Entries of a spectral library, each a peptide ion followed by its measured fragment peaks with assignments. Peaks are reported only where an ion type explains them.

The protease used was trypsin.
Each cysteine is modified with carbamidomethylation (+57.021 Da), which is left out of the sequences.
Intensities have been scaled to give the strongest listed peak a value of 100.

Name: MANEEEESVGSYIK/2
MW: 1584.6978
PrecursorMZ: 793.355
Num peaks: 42
129.103 6 y(1)-H2O
130.087 11 y(1)-NH3
136.076 7 imm. Y
147.113 22 y(1)
175.090 50 a(2)
186.088 7 internal AN
203.085 37 b(2)
216.099 14 internal NE-CO
226.083 23 internal NE-H2O
241.081 5 internal EE-H2O
244.093 46 internal NE
259.092 7 internal EE
260.197 18 y(2)
315.130 13 internal ANE
317.128 53 b(3)
355.125 5 internal NEE-H2O
370.124 5 internal EEE-H2O
373.136 22 internal NEE
388.133 4 internal EEE
418.176 13 a(4)
423.260 26 y(3)
444.173 6 internal ANEE
446.171 26 b(4)
510.291 24 y(4)
557.201 6 b(5)-H2O
558.182 4 b(5)-NH3
567.315 100 y(5)
575.212 13 b(5)
666.383 34 y(6)
753.416 60 y(7)
864.446 11 y(8)-H2O
882.458 74 y(8)
993.487 17 y(9)-H2O
1011.503 85 y(9)
1122.528 15 y(10)-H2O
1123.516 13 y(10)-NH3
1140.541 94 y(10)
1251.574 5 y(11)-H2O
1252.571 6 y(11)-NH3
1269.588 39 y(11)
1366.609 11 y(12)-NH3
1383.632 29 y(12)
Assignment confidence: 99%

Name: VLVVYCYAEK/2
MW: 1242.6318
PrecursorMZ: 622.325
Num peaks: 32
86.097 33 imm. L/I
129.103 6 y(1)-H2O
130.087 2 y(1)-NH3
136.076 9 imm. Y
147.114 6 y(1)
171.150 19 internal VV-CO
185.165 100 a(2)
199.144 6 internal VV
213.160 75 b(2)
235.145 1 internal VY-CO
258.146 1 y(2)-H2O
263.139 2 internal VY
276.156 4 y(2)
296.107 1 internal YC-CO
312.229 23 b(3)
324.103 8 internal YC
347.193 9 y(3)
362.209 1 internal VVY
364.150 2 internal YAE
395.141 5 internal CYA
411.299 1 b(4)
423.170 4 internal VYC
487.164 2 internal YCY
510.258 11 y(4)
522.242 1 internal VVYC
524.179 2 internal CYAE
558.202 4 internal YCYA
653.261 1 y(5)-NH3
670.288 11 y(5)
833.352 40 y(6)
932.423 32 y(7)
1031.490 26 y(8)
Assignment confidence: 99%

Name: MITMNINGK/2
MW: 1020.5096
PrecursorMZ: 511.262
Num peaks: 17
74.061 14 imm. T
84.082 45 imm. K-NH3
86.097 78 imm. L/I
87.056 3 imm. N
104.053 23 imm. M
129.102 53 y(1)-H2O
130.086 16 y(1)-NH3
147.113 22 y(1)
204.135 13 y(2)
217.137 100 a(2)
245.132 11 b(2)
318.177 9 y(3)
347.139 3 internal TMN
431.264 4 y(4)
545.305 13 y(5)
676.345 4 y(6)
777.394 24 y(7)
Assignment confidence: 99%

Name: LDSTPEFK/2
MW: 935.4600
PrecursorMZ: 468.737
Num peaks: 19
70.066 6 imm. P
84.081 3 imm. K-NH3
86.097 100 imm. L/I
120.081 6 imm. F
129.103 4 y(1)-H2O
130.087 3 y(1)-NH3
147.113 7 y(1)
199.109 2 internal TP
201.124 30 a(2)
227.103 13 internal PE
229.119 30 b(2)
276.170 3 y(2)-H2O
294.181 24 y(2)
298.138 3 b(3)-H2O
316.151 2 b(3)
374.173 6 internal PEF
520.276 42 y(4)
621.324 4 y(5)
708.354 7 y(6)
Assignment confidence: 99%